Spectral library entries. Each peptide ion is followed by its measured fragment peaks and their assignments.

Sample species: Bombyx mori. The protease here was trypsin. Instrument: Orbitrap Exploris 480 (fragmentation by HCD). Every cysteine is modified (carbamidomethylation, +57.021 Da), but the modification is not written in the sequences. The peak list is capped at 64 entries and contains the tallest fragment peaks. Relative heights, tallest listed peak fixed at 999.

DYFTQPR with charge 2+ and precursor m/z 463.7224
101.071: 59 imm Q;
102.055: 22;
104.053: 14;
110.071: 115;
112.087: 17 imm R-NH3;
115.087: 17;
119.082: 14;
120.081: 378 imm F;
129.102: 109;
130.066: 15;
130.086: 64;
131.081: 18;
136.076: 440 imm Y;
146.060: 34;
147.113: 82;
158.093: 21 y1-NH3;
159.077: 19;
159.092: 101;
173.129: 17;
175.119: 85 y1;
186.124: 20;
188.070: 28;
191.082: 49;
201.124: 23;
206.081: 49;
221.129: 29 internal FT-CO;
226.119: 27 internal QP;
230.113: 23 internal TQ;
231.113: 22 internal FT-H2O;
233.092: 83;
244.109: 45;
247.107: 17;
249.124: 21 internal FT;
251.103: 999 a2;
251.155: 17;
255.145: 171 y2-NH3;
258.125: 14;
261.089: 29 b2-H2O;
261.132: 26;
272.172: 186 y2;
279.098: 102 b2;
283.144: 22;
294.184: 16;
321.194: 14;
339.204: 17;
359.173: 18;
360.030: 27;
361.026: 17;
366.176: 19;
382.221: 15 y3-H2O;
383.203: 22 y3-NH3;
400.231: 92 y3;
457.255: 21;
483.266: 15 y4-H2O;
484.257: 24 y4-NH3;
501.279: 420 y4;
511.263: 22;
604.322: 18;
630.338: 67 y5-H2O;
646.343: 35;
648.347: 677 y5;
714.331: 19;
737.439: 14;
821.393: 16
Confidence in the match: 99%